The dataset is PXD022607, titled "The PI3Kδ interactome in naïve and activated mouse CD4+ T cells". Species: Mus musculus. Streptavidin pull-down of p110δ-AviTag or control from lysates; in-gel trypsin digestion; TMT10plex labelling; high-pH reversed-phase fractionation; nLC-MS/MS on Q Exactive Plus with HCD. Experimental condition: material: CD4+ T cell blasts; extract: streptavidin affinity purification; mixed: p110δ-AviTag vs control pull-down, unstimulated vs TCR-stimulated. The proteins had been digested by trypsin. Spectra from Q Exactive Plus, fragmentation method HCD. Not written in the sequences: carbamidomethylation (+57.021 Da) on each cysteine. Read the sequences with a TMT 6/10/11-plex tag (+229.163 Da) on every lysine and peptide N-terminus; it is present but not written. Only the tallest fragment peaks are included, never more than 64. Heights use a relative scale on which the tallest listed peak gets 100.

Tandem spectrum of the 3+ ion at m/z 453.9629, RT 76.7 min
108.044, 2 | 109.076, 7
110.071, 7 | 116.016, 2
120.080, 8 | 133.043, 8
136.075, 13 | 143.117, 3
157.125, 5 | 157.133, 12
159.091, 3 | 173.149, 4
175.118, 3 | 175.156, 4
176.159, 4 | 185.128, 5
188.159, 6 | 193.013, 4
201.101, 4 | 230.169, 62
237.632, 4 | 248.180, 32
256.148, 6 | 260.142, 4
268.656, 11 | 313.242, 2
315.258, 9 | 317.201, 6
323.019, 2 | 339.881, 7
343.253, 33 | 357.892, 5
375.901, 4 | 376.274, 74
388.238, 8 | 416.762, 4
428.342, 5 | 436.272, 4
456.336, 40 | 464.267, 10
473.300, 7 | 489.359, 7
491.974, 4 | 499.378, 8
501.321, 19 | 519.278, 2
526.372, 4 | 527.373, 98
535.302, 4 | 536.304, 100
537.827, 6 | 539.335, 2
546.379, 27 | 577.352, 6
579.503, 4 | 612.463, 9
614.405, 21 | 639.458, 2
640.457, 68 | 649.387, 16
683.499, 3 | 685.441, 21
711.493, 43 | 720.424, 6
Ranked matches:
#1 LIALAICK (confidence 99%)
Mass error: -4.2 ppm | Cleavages seen: 7 of 7 | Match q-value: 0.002 | Source protein: THO complex subunit 2 (Thoc2, B1AZI6) | Protein positions: 378-385 | Stretches of unproven order: none
Identified fragments: immonium C(cam) = 133.043, IA-28 internal = 157.133, IA internal = 185.128, whole tag = 230.169, y2-17^2 = 260.142, y2^2 = 268.656, a1 = 315.258, y7^3 = 339.881, b1 = 343.253, y1 = 376.274, a2 = 428.342, b2 = 456.336, a3 = 499.378, y2-17 = 519.278, b3 = 527.373, y2 = 536.304, a4 = 612.463, b4 = 640.457, y3 = 649.387, a5 = 683.499, b5 = 711.493, y4 = 720.424